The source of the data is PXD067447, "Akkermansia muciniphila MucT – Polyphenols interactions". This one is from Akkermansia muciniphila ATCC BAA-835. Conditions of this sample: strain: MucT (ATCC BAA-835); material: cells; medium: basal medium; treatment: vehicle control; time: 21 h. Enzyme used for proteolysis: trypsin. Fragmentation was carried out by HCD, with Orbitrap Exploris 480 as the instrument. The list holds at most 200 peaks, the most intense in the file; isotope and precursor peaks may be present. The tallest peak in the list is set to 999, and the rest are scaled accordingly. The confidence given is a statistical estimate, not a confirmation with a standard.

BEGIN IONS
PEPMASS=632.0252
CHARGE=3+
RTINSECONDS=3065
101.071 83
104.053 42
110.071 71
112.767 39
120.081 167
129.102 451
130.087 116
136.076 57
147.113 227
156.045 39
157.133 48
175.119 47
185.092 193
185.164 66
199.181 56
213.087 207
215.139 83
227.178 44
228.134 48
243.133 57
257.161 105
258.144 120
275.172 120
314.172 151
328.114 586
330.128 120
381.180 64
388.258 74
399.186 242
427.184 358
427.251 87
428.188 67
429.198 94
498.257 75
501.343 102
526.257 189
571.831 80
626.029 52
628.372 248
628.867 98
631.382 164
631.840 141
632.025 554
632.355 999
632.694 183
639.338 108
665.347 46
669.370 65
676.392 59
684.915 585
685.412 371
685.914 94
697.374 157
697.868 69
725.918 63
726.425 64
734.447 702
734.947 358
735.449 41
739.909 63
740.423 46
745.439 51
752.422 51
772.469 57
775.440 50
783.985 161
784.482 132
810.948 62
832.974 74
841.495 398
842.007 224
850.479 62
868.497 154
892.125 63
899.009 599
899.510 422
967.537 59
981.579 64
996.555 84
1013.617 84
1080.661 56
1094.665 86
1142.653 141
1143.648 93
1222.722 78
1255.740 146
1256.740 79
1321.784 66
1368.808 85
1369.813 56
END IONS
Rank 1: PDDVVLLEQIRDILQK (confident)
Mods: none; Monoisotopic mass: 1893.0571 Da; Precursor error: -1.8 ppm; Matched intensity: 81%; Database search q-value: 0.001; Source protein: Large-conductance mechanosensitive channel (mscL, B2UQG9); Location: 117-132; Organism: Akkermansia muciniphila; Measured neutral mass: 1893.054 Da; Order taken from the database: Q9-I10, R11-D12
Peaks accounted for: imm(Q) = 101.071 | y1-H2O+ = 129.102 | y1-NH3+ = 130.087 | y1+ = 147.113 | a2+ = 185.092 | internal-LL-CO = 199.181 | b2+ = 213.087 | internal-LE-CO = 215.139 | internal-LL = 227.178 | internal-LE = 243.133 | y2-H2O+ = 257.161 | y2-NH3+ = 258.144 | y2+ = 275.172 | internal-DVV = 314.172 | b3+ = 328.114 | internal-DDV = 330.128 | y3+ = 388.258 | a4+ = 399.186 | b4+ = 427.184 | b4+ isotope = 428.188 | internal-DDVV = 429.198 | a5+ = 498.257 | y4+ = 501.343 | b5+ = 526.257 | y9++ = 571.831 | parent-H2O+++ = 626.029 | y10++ = 628.372 | y10++ isotope = 628.867 | parent+++ = 632.025 | parent+++ isotope = 632.355 | parent+++ 2nd isotope = 632.694 | b6+ = 639.338 | y11-NH3++ = 676.392 | y11++ = 684.915 | y11++ isotope = 685.412 | y11++ 2nd isotope = 685.914 | b12++ = 697.374 | y12++ = 734.447 | y12++ isotope = 734.947 | y12++ 2nd isotope = 735.449 | b7+ = 752.422 | y6+ = 772.469 | y13++ = 783.985 | y13++ isotope = 784.482 | y14-NH3++ = 832.974 | y14++ = 841.495 | y15++ = 899.009 | y15++ isotope = 899.510 | y8+ = 1013.617 | y9+ = 1142.653 | y9+ isotope = 1143.648 | y10+ = 1255.740 | y10+ isotope = 1256.740 | y11+ = 1368.808 | y11+ isotope = 1369.813